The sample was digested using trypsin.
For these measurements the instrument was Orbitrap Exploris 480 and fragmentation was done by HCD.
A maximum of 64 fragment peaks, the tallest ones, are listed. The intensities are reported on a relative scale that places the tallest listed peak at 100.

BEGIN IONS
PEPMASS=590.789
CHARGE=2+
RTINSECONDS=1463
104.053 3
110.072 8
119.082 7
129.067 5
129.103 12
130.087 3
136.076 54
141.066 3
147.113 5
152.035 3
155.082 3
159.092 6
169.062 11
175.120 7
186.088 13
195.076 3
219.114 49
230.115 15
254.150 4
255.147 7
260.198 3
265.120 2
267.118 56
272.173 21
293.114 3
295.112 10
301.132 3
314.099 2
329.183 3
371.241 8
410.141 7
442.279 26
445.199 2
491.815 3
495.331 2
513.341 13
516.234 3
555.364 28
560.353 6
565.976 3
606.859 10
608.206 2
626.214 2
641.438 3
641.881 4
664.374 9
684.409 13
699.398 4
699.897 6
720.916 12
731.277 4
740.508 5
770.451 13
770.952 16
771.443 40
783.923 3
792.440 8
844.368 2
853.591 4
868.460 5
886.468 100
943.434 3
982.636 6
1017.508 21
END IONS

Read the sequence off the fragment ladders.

The neutral mass is 1179.563 Da for the 2+ precursor at m/z 590.789.

y series, read from the C-terminus, starting from water plus a proton (19.018):
y1 175.120: +156.102 = R
y2 272.173: +97.053 = P
y3 371.241: +99.068 = V
y4 442.279: +71.038 = A
y5 555.364: +113.085 = L/I
y6 684.409: +129.045 = E
y7 771.443: +87.034 = S
y8 886.468: +115.025 = D
y9 1017.508: +131.040 = M
Taking the last y ion from MH+ leaves 163.06 = Y

In the b series, reading runs from the N-terminus and begins at a proton (1.007):
b2 295.112: +294.105 = a mass that would fit F + M(+15.99), or M + Y
b3 410.141: +115.029 = D
b5 626.214: +216.073 = a mass that would fit D + T, or E + S

This spectrum was matched to YMDSEIAVPR, which has a computed mass of 1179.559 Da. These steps cannot tell L from I.

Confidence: 99%
Annotation: 104.05 imm(M) | 136.08 imm(Y) | 175.12 y1 | 255.15 y2-NH3 | 267.12 a2 | 272.17 y2 | 295.11 b2 | 371.24 y3 | 410.14 b3 | 442.28 y4 | 555.36 y5 | 608.21 b5-H2O | 626.21 b5 | 684.41 y6 | 771.44 y7 | 868.46 y8-H2O | 886.47 y8 | 1017.51 y9
Likely co-fragmented peptide: GQWDYHEIVKPGVLK, 3+, precursor 590.32. Ions: 147.11 y1 | 186.09 b2 | 260.20 y2 | 513.34 y5 | 641.44 y6 | 740.51 y7 | 853.59 y8 | 982.64 y9